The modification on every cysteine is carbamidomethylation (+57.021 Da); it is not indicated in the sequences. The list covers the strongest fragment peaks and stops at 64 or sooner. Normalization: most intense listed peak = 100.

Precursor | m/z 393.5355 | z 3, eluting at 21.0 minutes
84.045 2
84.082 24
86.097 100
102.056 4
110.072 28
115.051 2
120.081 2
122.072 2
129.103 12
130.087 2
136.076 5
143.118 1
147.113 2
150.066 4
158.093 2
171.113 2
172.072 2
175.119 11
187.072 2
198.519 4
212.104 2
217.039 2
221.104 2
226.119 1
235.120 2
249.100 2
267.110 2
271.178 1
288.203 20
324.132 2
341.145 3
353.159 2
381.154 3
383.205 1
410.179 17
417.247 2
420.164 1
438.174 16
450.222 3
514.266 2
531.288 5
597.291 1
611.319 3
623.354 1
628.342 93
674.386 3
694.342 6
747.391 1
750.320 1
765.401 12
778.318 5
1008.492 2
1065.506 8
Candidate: IGGGEHPNEIR - firm
Molecular formula: C49H79N17O17; Monoisotopic mass: 1177.5840 Da; Backbone bonds with an ion: 8 of 10; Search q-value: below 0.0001; Protein: dolichyl-diphosphooligosaccharide--protein glycotransferase (G4LZ93); Residues whose order the peaks leave open: G3-E5
Ion assignments: y1 (175.119), y2 (288.203), y3 (417.247), y4 (531.288), y5 (628.342), y6 (765.401), y6++ (383.205), y9 (1008.492), y10 (1065.506), b2 (171.113), y1-NH3 (158.093), y2-NH3 (271.178), y4-NH3 (514.266), y5-NH3 (611.319), y6-H2O (747.391), a2 (143.118), int GG (115.051), int GGG (172.072), int GE (187.072), int PN (212.104), int HP (235.120), int EH-H2O (249.100), int EH (267.110), int GEH (324.132), int PNE (341.145), int GGEH (381.154), imm. E-H2O (84.045), imm. L/I (86.097), imm. E (102.056), imm. H (110.072)

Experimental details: Sample organism: Schistosoma mansoni. Conditions of this sample: material: esophageal fragment; time: adult, 45 days after mouse infection. Digestion was done with trypsin.